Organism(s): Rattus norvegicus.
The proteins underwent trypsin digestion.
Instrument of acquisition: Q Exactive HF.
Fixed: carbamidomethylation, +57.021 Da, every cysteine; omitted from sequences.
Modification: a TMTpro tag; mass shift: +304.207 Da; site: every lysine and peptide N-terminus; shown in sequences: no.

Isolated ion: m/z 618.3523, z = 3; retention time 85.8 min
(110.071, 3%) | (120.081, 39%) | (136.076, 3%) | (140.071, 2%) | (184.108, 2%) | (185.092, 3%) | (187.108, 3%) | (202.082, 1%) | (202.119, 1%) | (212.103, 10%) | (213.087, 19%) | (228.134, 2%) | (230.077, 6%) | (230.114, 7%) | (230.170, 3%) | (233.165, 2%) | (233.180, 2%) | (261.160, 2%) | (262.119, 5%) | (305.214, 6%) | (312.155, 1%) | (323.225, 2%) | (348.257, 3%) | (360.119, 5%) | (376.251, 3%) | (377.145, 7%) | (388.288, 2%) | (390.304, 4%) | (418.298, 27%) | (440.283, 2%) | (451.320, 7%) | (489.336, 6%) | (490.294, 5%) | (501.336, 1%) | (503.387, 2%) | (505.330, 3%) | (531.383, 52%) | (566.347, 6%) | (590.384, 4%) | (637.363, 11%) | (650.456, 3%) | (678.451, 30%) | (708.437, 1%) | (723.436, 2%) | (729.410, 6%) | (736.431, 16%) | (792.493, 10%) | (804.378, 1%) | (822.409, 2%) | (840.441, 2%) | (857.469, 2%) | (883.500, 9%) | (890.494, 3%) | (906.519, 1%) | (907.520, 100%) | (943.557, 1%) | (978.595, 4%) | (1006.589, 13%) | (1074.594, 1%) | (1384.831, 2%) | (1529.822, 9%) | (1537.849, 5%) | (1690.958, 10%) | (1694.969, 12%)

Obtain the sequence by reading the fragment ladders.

The uncharged mass of the precursor at m/z 618.3523 (3+) is 1852.035 Da.

y series, reading in from the C-terminus, initial value water plus a proton (19.018):
y1 451.320: +432.302 = K(+304.21)
y2 566.347: +115.027 = D
y3 729.410: +163.063 = Y
y4 857.469: +128.059 = Q
From the last y ion up to MH+: 995.57 = an unread stretch

b ions, from the N-terminus, starting at a proton (1.007):
b2 490.294: +489.287 = a gap consistent with A + N, or G + Q, after taking off the terminal +304.21
b3 637.363: +147.069 = F
b4 736.431: +99.068 = V
b5 883.500: +147.069 = F

Across the two ladders, b 883.500 to the complement of y 857.469: 113.08 = L/I

From these steps alone: <489.287>FVFLQYDK. Read L as L or I.

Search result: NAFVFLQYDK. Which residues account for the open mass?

Gap 489.287 -> [+304.2071]-NA (489.287)
Total: 1852.038 Da calculated, 1852.035 Da from the precursor.

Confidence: high
Annotation:
- imm F, 120.081
- imm Y, 136.076
- whole tag, 305.214
- y1, 451.320
- b2, 490.294
- y2, 566.347
- b3, 637.363
- a4, 708.437
- y3, 729.410
- b4, 736.431
- y4-NH3, 840.441
- y4, 857.469
- b5, 883.500